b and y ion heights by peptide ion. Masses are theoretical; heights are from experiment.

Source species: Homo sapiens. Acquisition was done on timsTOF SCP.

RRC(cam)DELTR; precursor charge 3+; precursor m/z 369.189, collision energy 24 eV
276.167 54 y2; 294.637 89 b4++; 359.158 100 b5++; 389.251 92 y3
473.240 47 b3; 475.230 82 y7++; 518.293 79 y4; 633.320 65 y5

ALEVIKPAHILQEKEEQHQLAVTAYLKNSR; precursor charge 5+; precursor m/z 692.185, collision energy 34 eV
262.151 21 y2; 309.190 48 y5++; 314.171 48 b3; 376.194 33 y3
413.239 32 b4; 476.764 8 y8++; 480.287 34 b9++; 504.289 100 y4
526.298 23 y9++; 526.324 33 b5; 561.817 48 y10++; 617.373 54 y5
618.359 50 y11++; 682.388 34 y12++; 750.918 31 y13++; 780.436 48 y6
814.947 46 y14++; 822.508 37 b8; 851.473 34 y7; 879.468 37 y15++
952.521 45 y8; 1051.589 6 y9; 1122.627 23 y10; 1136.588 40 y19++

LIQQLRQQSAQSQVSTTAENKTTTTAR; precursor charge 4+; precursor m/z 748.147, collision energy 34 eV
246.156 51 y2; 355.234 40 b3; 389.725 36 y7++; 446.746 100 y8++
483.293 27 b4; 504.801 35 b8++; 546.786 54 y10++; 548.317 47 b9++
549.299 33 y5; 596.377 47 b5; 597.310 47 y11++; 647.865 47 b11++
650.347 42 y6; 691.350 49 y13++; 691.381 34 b12++; 740.884 29 y14++
752.478 36 b6; 755.410 35 b13++; 778.442 28 y7; 804.913 49 y15++
848.429 14 y16++; 892.485 7 y8; 912.458 44 y17++; 947.977 39 y18++
1021.527 45 y9; 1095.627 18 b9; 1193.612 14 y11; 1294.660 6 y12

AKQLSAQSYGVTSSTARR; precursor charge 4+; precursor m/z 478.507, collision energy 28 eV
328.198 26 b3; 389.712 46 y7++; 407.725 36 b8++; 439.246 44 y8++
441.282 32 b4; 467.757 100 y9++; 503.305 29 y4; 528.314 23 b5
549.289 29 y10++; 567.301 30 b11++; 590.337 42 y5; 592.805 39 y11++
656.834 5 y12++; 661.341 28 b13++; 677.369 29 y6; 692.352 47 y13++
735.868 22 y14++; 778.417 47 y7; 856.440 26 y16++; 920.487 35 y17++